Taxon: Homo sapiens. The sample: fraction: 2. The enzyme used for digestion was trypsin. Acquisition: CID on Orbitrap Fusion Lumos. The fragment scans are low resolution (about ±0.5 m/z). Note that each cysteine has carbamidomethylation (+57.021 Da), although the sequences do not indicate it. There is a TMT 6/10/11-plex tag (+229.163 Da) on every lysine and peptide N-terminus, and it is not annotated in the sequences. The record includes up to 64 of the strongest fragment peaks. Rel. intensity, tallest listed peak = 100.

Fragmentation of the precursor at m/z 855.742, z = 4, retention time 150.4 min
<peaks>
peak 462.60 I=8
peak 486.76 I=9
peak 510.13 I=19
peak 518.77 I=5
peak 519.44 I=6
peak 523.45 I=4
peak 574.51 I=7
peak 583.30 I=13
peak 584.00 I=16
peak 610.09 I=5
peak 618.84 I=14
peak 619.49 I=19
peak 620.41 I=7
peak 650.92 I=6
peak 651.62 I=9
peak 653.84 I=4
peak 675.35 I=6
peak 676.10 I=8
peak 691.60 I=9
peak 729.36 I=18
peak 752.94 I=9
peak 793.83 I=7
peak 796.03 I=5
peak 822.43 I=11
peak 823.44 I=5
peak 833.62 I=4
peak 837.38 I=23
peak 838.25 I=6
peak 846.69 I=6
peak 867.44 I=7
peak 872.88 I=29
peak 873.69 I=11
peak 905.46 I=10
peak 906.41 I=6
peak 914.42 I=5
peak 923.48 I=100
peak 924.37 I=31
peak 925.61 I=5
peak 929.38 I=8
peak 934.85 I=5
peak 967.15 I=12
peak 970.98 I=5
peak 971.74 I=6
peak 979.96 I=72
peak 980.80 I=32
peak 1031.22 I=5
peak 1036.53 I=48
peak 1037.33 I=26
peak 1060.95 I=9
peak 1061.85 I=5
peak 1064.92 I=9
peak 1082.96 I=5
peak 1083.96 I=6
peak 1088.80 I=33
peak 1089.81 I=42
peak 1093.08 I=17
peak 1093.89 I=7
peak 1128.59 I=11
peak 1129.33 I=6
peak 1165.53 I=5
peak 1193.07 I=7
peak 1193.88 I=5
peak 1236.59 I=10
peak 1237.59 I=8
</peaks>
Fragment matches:
ion	m/z
y2	523.45
y3-NH3	619.49
b5	822.43
b5 M+1	823.44
y10²⁺	837.38
y5	846.69
y11²⁺	872.88
b6-H2O or y20³⁺	905.46
b6 or y12²⁺	923.48
y13²⁺	979.96
b7 or y14²⁺	1036.53
b17²⁺	1060.95
y15²⁺	1093.08
y16²⁺	1128.59
b8	1165.53
y17²⁺	1193.07
b9	1236.59
b9 M+1	1237.59
Proposed peptide: TCESDTLEALLLTASERPKPLLFK
Confidence in the match: high
Molecular formula: C145[13C]12H262N33[15N]3O45S
Calculated mass: 3418.9354 Da
Bond coverage: 10 of 23
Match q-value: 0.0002
Taxon: Homo sapiens
Residues whose order the peaks leave open: T1-D5, T6-L7, L12-T13, S15-R17, P18-K19, P20-L22, F23-K24